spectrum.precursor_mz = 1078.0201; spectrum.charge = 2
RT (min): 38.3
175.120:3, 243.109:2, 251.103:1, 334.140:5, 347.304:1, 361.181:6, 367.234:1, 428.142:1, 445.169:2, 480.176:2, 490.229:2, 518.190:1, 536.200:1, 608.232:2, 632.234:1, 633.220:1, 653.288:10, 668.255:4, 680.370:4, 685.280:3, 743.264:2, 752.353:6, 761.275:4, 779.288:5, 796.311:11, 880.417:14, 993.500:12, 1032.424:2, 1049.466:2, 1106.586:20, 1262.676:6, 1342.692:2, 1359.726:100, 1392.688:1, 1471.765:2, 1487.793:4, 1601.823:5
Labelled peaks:
- 175.12: y1
- 361.18: y3
- 490.23: y4
- 653.29: y5
- 752.35: y6
- 880.42: y7
- 993.50: y8
- 1106.59: y9
- 1262.68: y11
- 1359.73: y12
- 680.37: y12^2
- 1487.79: y13
- 1601.82: y14
- 668.26: b6
- 796.31: b7
- 1049.47: b10
- 1342.69: y12-NH3
- 334.14: b3-H2O
- 536.20: b5-H2O
- 779.29: b7-NH3
- 1032.42: b10-NH3
- 243.11: int. NQ
- 251.10: int. YS
- 367.23: int. PGVL
- 445.17: int. SDNQ
- 480.18: int. YSDN
Candidate: STYSDNQPGVLIQVYEGER - secure, 99%
Mods: none; Elemental formula: C93H143N25O34; Calculated monoisotopic mass: 2154.0229 Da; Error: +1.3 ppm; Share of listed intensity explained: 92%; Bond coverage: 12 of 18; Measured neutral mass: 2154.026 Da; Cleavage: one end was not made by the enzyme

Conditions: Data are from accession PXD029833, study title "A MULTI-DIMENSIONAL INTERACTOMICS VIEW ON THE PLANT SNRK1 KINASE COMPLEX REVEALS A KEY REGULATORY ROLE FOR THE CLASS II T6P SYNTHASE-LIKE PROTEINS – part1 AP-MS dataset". In terms of species, the sample is from Arabidopsis thaliana. The study maps the protein interaction landscape of the plant SnRK1 kinase complex in Arabidopsis. This part holds affinity purification–mass spectrometry runs of GSrhino-tagged SnRK1 subunits and interactors, expressed in cell cultures or seedlings, with some experiments using DSP cross-linking or digitonin. Proteins were proteolysed with trypsin.